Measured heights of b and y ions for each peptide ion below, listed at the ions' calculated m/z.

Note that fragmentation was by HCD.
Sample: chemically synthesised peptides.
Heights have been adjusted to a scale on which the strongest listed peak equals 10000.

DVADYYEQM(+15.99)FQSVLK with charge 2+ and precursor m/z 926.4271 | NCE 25
147.113; 1899 = y1
215.103; 5601 = b2
260.197; 3799 = y2
286.140; 1801 = b3
359.265; 1300 = y3
401.167; 5601 = b4
446.297; 4600 = y4
498.763; 200 = y8++
563.284; 200 = y9++
564.230; 3601 = b5
574.356; 1801 = y5
644.816; 1500 = y10++
721.424; 3000 = y6
726.347; 2300 = y11++
727.293; 2100 = b6
783.861; 500 = y12++
819.379; 2100 = y13++
856.336; 1200 = b7
868.460; 3401 = y7
984.395; 800 = b8
996.518; 5400 = y8
1125.561; 9302 = y9
1131.430; 1300 = b9
1278.498; 700 = b10
1288.624; 10000 = y10
1406.557; 600 = b11
1451.688; 3000 = y11
1493.589; 200 = b12
1566.714; 2100 = y12
1592.657; 200 = b13
1637.752; 1100 = y13
1705.741; 200 = b14

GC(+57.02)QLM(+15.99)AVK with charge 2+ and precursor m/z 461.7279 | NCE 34
147.113; 10000 = y1
218.059; 8398 = b2
246.181; 3401 = y2
317.218; 5098 = y3
346.118; 1899 = b3
433.217; 1100 = y7++
459.202; 800 = b4
464.254; 5400 = y4
577.338; 8198 = y5
606.237; 200 = b5
677.275; 400 = b6
705.396; 9399 = y6

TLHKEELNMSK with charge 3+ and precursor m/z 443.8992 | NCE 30
147.113; 1300 = y1
215.139; 1000 = b2
234.145; 2100 = y2
305.171; 700 = b5++
352.198; 600 = b3
365.185; 1200 = y3
369.693; 300 = b6++
426.235; 400 = b7++
479.228; 1899 = y4
483.256; 200 = b8++
489.750; 1500 = y8++
558.279; 10000 = y9++
592.312; 1000 = y5
609.336; 600 = b5
614.821; 900 = y10++
721.355; 600 = y6
738.378; 500 = b6
850.398; 1500 = y7
965.505; 200 = b8
978.492; 1000 = y8

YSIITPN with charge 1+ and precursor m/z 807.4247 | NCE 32
133.061; 600 = y1
230.114; 10000 = y2
251.103; 1700 = b2
331.161; 4299 = y3
364.187; 1500 = b3
477.271; 400 = b4
578.318; 1000 = b5

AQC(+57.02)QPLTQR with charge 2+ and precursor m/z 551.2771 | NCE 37
175.119; 1200 = y1
200.103; 3101 = b2
303.178; 600 = y2
307.685; 400 = y5++
360.134; 1100 = b3
404.225; 1000 = y3
517.309; 500 = y4
614.362; 10000 = y5
742.421; 1801 = y6
902.451; 5898 = y7

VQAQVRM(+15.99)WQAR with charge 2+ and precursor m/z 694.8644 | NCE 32
175.119; 10000 = y1
228.134; 10000 = b2
246.156; 1000 = y2
299.171; 3999 = b3
374.215; 1000 = y3
427.230; 2000 = b4
560.294; 3000 = y4
682.399; 2000 = b6

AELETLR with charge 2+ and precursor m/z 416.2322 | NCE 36
175.119; 5498 = y1
201.087; 5200 = b2
288.203; 1400 = y2
314.171; 100 = b3
389.251; 6001 = y3
518.293; 6899 = y4
631.377; 10000 = y5
760.420; 900 = y6

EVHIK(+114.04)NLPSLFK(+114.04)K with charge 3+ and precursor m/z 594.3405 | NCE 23
147.113; 400 = y1
229.118; 500 = b2
361.203; 100 = b5++
366.177; 800 = b3
389.251; 500 = y2
417.248; 9102 = y6++
473.790; 900 = y7++
474.767; 5801 = b7++
479.261; 500 = b4
523.293; 1300 = b8++
536.319; 1899 = y3
566.809; 700 = b9++
623.351; 600 = b10++
649.403; 1100 = y4
651.880; 400 = y9++
696.885; 100 = b11++
708.422; 500 = y10++
721.399; 600 = b5
736.435; 2100 = y5
776.952; 1000 = y11++
817.954; 200 = b12++
833.488; 10000 = y6
948.526; 2800 = b7

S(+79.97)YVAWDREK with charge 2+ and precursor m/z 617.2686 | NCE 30
147.113; 600 = y1
276.155; 100 = y2
331.069; 800 = b2
367.185; 100 = y5++
402.704; 1000 = y6++
430.137; 2100 = b3
432.257; 1400 = y3
452.238; 2200 = y7++
501.174; 300 = b4
533.769; 1200 = y8++
547.283; 1700 = y4
733.363; 4199 = y5
804.400; 10000 = y6
903.468; 1801 = y7

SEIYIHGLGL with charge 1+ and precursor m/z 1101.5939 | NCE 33
189.123; 600 = y2
217.082; 3401 = b2
330.166; 9800 = b3
493.229; 6602 = b4
496.288; 10000 = y5
606.313; 1600 = b5
609.372; 900 = y6
743.372; 2100 = b6
800.394; 4700 = b7
913.478; 1801 = b8
970.499; 700 = b9

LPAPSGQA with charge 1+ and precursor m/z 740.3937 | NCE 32
211.144; 800 = b2
218.114; 300 = y2
275.135; 700 = y3
282.181; 700 = b3
362.167; 500 = y4
379.234; 300 = b4
459.220; 10000 = y5
466.266; 300 = b5
523.287; 200 = b6
530.257; 1300 = y6
627.310; 2100 = y7
651.346; 700 = b7